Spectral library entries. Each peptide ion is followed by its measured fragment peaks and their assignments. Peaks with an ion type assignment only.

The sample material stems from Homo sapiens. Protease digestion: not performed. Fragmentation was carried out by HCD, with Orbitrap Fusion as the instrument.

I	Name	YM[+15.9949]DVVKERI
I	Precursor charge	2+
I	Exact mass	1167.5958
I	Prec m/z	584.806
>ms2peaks
84.08 16 = Imm-K-NH3
86.10 6 = Imm-L/I
136.08 100 = Imm-Y
247.11 24 = b2-CH4SO
288.20 16 = y2
311.11 14 = b2
362.14 24 = b3-CH4SO
417.25 16 = y3
426.13 28 = b3
429.76 10 = y7++
471.27 17 = y8-CH4SO++
497.21 8 = a4
503.27 8 = y8++
519.26 6 = b8++
525.20 6 = b4
528.31 12 = y4-NH3
545.34 42 = y4
552.81 57 = precursor-CH4SO++
553.31 65 = precursor-CH4SO++ iso1
644.41 62 = y5
743.48 31 = y6
841.48 8 = y7-NH3
858.50 80 = y7
941.54 11 = y8-CH4SO
Assignment confidence: 99%

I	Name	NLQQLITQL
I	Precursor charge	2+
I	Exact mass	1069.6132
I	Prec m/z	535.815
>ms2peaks
84.04 19 = Imm-Q-NH3
86.10 100 = Imm-L/I
101.07 14 = Imm-Q
132.10 27 = y1
200.14 11 = a2
228.14 8 = b2
242.15 12 = y2-H2O
243.14 11 = y2-NH3
260.16 8 = y2
344.18 10 = y3-NH3
356.20 9 = b3
361.21 29 = y3
474.30 5 = y4
484.25 7 = b4
580.32 6 = b5-NH3
597.34 24 = b5
693.40 7 = b6-NH3
710.43 33 = b6
811.48 5 = b7
939.53 6 = b8
Assignment confidence: 99%

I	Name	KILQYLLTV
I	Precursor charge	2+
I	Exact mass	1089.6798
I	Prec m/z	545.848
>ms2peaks
84.04 8 = Imm-Q-NH3
84.08 53 = Imm-K-NH3
86.10 100 = Imm-L/I
101.07 5 = Imm-Q
118.09 24 = y1
136.08 21 = Imm-Y
187.14 6 = internal-LT-CO
197.13 4 = internal-LT-H2O
199.18 9 = internal-IL-CO
201.12 8 = y2-H2O
215.14 9 = internal-LT
219.13 64 = y2
227.18 7 = internal-IL
242.15 13 = internal-LQ
242.19 6 = b2
292.13 5 = internal-QY
314.21 4 = y3-H2O
327.28 4 = a3
332.22 6 = y3
337.26 5 = b3-H2O
355.27 17 = b3
405.21 13 = internal-LQY
483.33 9 = b4
487.31 27 = b8++
518.30 7 = internal-ILQY
536.84 33 = precursor-H2O++
608.36 5 = y5
629.37 4 = b5-NH3
646.39 17 = b5
731.48 4 = a6
742.45 4 = b6-NH3
759.48 29 = b6
844.56 5 = a7
872.56 64 = b7
955.60 6 = b8-H2O
973.61 25 = b8
Assignment confidence: 99%

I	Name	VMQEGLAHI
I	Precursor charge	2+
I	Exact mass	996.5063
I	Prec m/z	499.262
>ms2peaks
84.04 21 = Imm-E-H2O
86.10 42 = Imm-L/I
101.07 25 = Imm-Q
104.05 33 = Imm-M
110.07 82 = Imm-H
132.10 5 = y1
181.11 9 = internal-AH-CO
203.12 100 = a2
209.10 22 = internal-AH
231.12 43 = b2
251.15 7 = y2-H2O
258.11 9 = internal-QE
260.11 11 = internal-MQ
269.16 64 = y2
297.12 4 = internal-QEG-H2O
315.13 6 = internal-QEG
340.20 28 = y3
359.18 18 = b3
375.20 25 = y7-H2O++
379.21 7 = internal-GLAH
384.21 38 = y7++
433.71 7 = b8++
449.73 19 = y8++
453.28 6 = y4
488.22 10 = b4
490.25 8 = precursor-H2O++
490.75 8 = precursor-NH3++
510.30 42 = y5
621.34 12 = y6-H2O
639.35 45 = y6
749.39 20 = y7-H2O
750.38 52 = y7-NH3
767.40 87 = y7
898.45 21 = y8
Assignment confidence: 99%

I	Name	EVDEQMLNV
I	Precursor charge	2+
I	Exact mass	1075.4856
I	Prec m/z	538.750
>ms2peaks
84.04 34 = Imm-E-H2O
86.10 100 = Imm-L/I
87.06 14 = Imm-N
101.07 18 = Imm-Q
102.06 12 = a1
104.05 16 = Imm-M
118.09 26 = y1
201.12 16 = a2
211.11 11 = b2-H2O
215.10 21 = y2-NH3
229.12 11 = b2
232.13 43 = y2
326.14 12 = b3-H2O
373.14 18 = internal-DEQ
455.18 9 = b4-H2O
583.24 11 = b5-H2O
601.25 12 = b5
714.28 13 = b6-H2O
732.29 21 = b6
845.38 21 = b7
959.42 9 = b8
Assignment confidence: 99%